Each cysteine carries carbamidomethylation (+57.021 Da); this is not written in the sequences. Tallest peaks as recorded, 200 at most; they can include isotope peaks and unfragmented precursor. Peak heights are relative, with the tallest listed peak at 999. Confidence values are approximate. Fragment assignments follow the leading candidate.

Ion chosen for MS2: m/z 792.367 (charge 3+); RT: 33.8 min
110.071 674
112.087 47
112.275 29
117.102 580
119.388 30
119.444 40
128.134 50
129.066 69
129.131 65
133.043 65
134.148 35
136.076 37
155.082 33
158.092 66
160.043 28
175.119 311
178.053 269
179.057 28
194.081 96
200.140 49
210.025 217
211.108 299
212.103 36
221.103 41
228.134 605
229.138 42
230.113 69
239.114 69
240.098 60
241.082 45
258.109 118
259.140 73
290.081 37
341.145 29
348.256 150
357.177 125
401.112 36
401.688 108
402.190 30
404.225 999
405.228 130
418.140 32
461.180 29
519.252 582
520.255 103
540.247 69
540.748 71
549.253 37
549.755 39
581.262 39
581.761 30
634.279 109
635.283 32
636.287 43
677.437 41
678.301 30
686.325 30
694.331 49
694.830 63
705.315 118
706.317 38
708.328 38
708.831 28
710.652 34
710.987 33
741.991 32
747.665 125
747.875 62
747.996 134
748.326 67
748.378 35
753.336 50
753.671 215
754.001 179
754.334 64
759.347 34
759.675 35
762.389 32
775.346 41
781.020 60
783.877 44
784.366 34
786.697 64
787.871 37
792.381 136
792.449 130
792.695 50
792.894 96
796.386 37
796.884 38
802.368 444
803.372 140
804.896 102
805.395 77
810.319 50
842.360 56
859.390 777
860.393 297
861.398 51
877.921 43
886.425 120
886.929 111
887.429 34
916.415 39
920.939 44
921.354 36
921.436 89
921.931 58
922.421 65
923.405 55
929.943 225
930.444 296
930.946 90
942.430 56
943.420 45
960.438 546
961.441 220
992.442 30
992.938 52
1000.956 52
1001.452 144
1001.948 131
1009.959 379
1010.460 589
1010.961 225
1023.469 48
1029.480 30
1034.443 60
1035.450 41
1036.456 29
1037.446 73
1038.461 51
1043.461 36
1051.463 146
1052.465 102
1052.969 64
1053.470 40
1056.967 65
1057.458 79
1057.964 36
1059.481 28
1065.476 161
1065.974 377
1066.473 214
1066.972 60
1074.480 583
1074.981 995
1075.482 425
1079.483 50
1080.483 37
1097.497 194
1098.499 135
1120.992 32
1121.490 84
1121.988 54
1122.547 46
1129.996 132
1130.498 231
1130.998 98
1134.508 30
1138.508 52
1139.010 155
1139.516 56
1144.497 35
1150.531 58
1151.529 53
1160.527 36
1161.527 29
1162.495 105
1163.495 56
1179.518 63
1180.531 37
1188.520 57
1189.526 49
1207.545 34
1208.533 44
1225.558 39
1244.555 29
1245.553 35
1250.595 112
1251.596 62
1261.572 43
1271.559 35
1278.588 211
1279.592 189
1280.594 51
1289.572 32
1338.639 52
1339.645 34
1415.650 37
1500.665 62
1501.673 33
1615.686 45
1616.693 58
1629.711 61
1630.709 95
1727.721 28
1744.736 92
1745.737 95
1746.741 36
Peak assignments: 110.071 H immonium, 112.087 R-NH3 immonium, 129.066 int(GA), 133.043 C(cam) immonium, 136.076 Y immonium, 155.082 int(GP), 158.092 y1-NH3, 175.119 y1, 200.140 a2, 211.108 b2-NH3, 212.103 int(GAT-H2O), 221.103 int(HT-H2O), 228.134 b2, 229.138 b2 isotope, 230.113 int(GAT), 239.114 int(HT), 240.098 int(QE-H2O), 258.109 int(QE), 259.140 y2-NH3, 290.081 int(EC), 341.145 int(GPAD), 357.177 b3, 401.688 y8++, 402.190 y8++ isotope, 404.225 y4, 405.228 y4 isotope, 418.140 int(QEC), 519.252 y5, 520.255 y5 isotope, 540.247 y11-H2O++, 540.748 y11-H2O++ isotope, 549.253 y11++, 549.755 y11++ isotope, 634.279 y6, 635.283 y6 isotope, 705.315 y7, 706.317 y7 isotope, 708.328 b11++, 708.831 b11++ isotope, 747.875 y14++, 748.378 y14++ isotope, 784.366 y8-H2O, 796.386 y15-NH3++, 796.884 y15-NH3++ isotope, 802.368 y8, 803.372 y8 isotope, 804.896 y15++, 805.395 y15++ isotope, 842.360 y9-NH3, 859.390 y9, 860.393 y9 isotope, 861.398 y9 2nd isotope, 877.921 y16-NH3++, 886.425 y16++, 886.929 y16++ isotope, 887.429 y16++ 2nd isotope, 920.939 y17-H2O++, 921.436 y17-NH3++, 921.931 y17-NH3++ isotope, 929.943 y17++, 930.444 y17++ isotope, 930.946 y17++ 2nd isotope, 942.430 y10-H2O, 960.438 y10, 961.441 y10 isotope, 1000.956 y18-H2O++, 1001.452 y18-NH3++, 1001.948 y18-NH3++ isotope, 1009.959 y18++, 1010.460 y18++ isotope, 1010.961 y18++ 2nd isotope, 1037.446 b8, 1065.476 y19-H2O++, 1065.974 y19-NH3++, 1066.473 y19-NH3++ isotope, 1066.972 y19-NH3++ 2nd isotope, 1074.480 y19++, 1074.981 y19++ isotope, 1075.482 y19++ 2nd isotope, 1079.483 y11-H2O, 1080.483 y11-H2O isotope, 1097.497 y11, 1098.499 y11 isotope, 1129.996 y20-NH3++, 1130.498 y20-NH3++ isotope, 1130.998 y20-NH3++ 2nd isotope, 1138.508 y20++, 1150.531 b9, 1151.529 b9 isotope, 1207.545 y12-H2O, 1208.533 y12-NH3, 1225.558 y12, 1250.595 a10, 1251.596 a10 isotope, 1261.572 b10-NH3, 1278.588 b10, 1279.592 b10 isotope, 1280.594 b10 2nd isotope, 1338.639 y13, 1339.645 y13 isotope, 1415.650 b11
Proposed sequence: VQECSYNRLQHTGPADDGATR, 99%
Share of listed intensity explained: 71%
Cleavages seen: 18 of 20
Source protein: Plakophilin-4 (Pkp4, Q68FH0)
Location: 488-508
Species: Mus musculus
Neutral mass: 2374.079 Da

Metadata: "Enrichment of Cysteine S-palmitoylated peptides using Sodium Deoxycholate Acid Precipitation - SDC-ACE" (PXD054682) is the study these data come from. Organisms in this study: Acyrthosiphon pisum and Mus musculus. Sample details: material: tissue membrane protein fraction (pooled TMT mix of six tissues); tmt channels: kidney, heart, brain, liver, brown adipose tissue, white adipose tissue (2 replicates each), tissue mixture; extract: SDC-ACE enriched de-palmitoylated peptides; method: TMTpro labelling, high pH RP fractionation, Orbitrap Exploris 480, HCD; fraction: high pH fraction 02. The proteins were cleaved with trypsin. Acquired with HCD fragmentation.